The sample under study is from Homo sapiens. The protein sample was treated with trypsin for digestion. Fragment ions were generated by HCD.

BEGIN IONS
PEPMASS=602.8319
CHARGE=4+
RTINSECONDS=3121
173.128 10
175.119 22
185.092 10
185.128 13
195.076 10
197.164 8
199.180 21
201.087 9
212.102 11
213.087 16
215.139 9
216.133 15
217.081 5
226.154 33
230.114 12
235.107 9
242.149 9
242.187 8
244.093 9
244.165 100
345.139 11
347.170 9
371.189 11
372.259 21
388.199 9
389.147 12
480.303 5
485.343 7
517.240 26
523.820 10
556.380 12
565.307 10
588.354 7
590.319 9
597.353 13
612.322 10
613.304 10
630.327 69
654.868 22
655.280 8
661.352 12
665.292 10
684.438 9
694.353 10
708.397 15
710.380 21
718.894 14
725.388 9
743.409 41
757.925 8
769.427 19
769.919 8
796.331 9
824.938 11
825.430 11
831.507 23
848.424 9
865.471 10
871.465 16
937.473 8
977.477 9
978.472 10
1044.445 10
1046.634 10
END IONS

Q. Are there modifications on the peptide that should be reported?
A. No, there is none to report.

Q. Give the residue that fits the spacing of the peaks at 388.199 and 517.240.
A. Here the gap is 129.041, a match for glutamate (E) with its residue mass of 129.043.

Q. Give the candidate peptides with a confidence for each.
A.
* KMQELLQTQDFSKFQALKPK (confidence 99%)

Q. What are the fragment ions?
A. internal AL (185.128); internal QT-H2O (212.102); internal SK (216.133); y2-H2O (226.154); internal QT (230.114); internal FS (235.107); internal LQ (242.149); internal LK (242.187); internal QD (244.093); y2 (244.165); internal TQD (345.139); internal FQA (347.170); internal QEL (371.189); y3 (372.259); b3 (388.199); internal MQE (389.147); y8++ (480.303); y4 (485.343); b4 (517.240); y9++ (523.820); y5 (556.380); y10-H2O++ (588.354); y10++ (597.353); b5-NH3 (613.304); b5 (630.327); y11++ (654.868); y6 (684.438); y12-NH3++ (710.380); y12++ (718.894); b6 (743.409); y13++ (769.427); y14-NH3++ (824.938); y7 (831.507); b7 (871.465); y9 (1046.634)

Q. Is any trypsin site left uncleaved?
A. The sequence shows 2: after K1 and K13.

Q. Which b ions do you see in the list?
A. b3, b4, b5, b6 and b7.